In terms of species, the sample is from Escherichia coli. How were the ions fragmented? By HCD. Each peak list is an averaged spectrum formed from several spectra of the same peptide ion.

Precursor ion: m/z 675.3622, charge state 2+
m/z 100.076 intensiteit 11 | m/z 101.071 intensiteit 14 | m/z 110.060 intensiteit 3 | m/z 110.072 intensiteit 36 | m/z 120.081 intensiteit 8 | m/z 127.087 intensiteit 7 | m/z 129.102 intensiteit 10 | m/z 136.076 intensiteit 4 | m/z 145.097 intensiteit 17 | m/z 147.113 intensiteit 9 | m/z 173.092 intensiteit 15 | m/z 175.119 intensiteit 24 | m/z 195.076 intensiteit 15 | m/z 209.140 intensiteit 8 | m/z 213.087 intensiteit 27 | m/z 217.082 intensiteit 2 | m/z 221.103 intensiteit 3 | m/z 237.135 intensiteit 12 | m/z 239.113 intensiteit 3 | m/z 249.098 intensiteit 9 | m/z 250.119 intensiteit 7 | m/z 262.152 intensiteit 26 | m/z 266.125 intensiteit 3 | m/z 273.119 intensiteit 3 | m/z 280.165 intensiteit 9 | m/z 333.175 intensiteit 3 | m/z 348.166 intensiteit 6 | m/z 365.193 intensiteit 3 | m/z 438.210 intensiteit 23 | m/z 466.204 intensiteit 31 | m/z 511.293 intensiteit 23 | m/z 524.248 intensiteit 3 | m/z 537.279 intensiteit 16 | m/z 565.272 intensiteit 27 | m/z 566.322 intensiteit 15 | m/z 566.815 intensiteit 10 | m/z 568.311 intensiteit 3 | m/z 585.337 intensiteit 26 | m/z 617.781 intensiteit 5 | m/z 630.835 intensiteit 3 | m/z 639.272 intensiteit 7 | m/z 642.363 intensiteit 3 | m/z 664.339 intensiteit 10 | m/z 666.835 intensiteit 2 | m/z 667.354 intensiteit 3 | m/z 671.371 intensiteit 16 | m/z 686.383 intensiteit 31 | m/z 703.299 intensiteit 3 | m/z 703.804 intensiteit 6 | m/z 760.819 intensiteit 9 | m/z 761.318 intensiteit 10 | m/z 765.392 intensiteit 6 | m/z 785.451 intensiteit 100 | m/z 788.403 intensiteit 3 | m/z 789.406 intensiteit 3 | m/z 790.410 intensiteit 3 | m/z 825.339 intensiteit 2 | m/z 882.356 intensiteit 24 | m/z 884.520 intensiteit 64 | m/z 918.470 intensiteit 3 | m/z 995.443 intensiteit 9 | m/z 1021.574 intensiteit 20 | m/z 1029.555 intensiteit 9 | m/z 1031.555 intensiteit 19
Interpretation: AEQHVVTPALER
Probability: 99%
Modifications: none | Formula: C58H96N18O19 | Calculated monoisotopic mass: 1348.7099 Da | Matched intensity: 62% | Protein: Glycerol dehydrogenase (gldA, P0A9S5) | Species: Escherichia coli
Peak assignments: 785.451 = y7, 884.520 = y8, 110.072 = imm H, 466.204 = b4, 686.383 = y6, 565.272 = b5, 585.337 = y5, 175.119 = y1, 511.293 = y9++, 438.210 = a4, 1021.574 = y9, 537.279 = a5, 566.322 = y10-H2O++, 173.092 = a2, 101.071 = imm Q, 237.135 = int(HV), 664.339 = b6, 566.815 = y10-H2O++ M+1, 209.140 = int(HV-CO), 765.392 = b7, 365.193 = int(QHV), 630.835 = y11-H2O++, 266.125 = int(QH), 568.311 = y5-NH3